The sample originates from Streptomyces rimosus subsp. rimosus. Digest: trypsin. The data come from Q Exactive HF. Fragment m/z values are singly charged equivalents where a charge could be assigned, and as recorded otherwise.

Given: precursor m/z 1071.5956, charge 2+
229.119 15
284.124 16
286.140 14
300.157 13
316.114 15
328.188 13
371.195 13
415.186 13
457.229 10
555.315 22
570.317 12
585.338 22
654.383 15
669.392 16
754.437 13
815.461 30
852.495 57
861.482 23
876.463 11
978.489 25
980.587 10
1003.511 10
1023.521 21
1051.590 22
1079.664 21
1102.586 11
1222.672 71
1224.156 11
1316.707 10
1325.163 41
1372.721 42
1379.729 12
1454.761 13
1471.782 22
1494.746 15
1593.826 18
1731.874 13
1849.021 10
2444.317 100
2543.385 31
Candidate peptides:
1. LEQARAPHPSREVLAQLAR, 60%
Measured neutral mass: 2141.177 Da
Labelled peaks:
- 371.195: b3
- 1372.721: b12
- 1471.782: b13
- 654.383: y6-NH3
- 1222.672: y11-NH3
- 1454.761: b13-NH3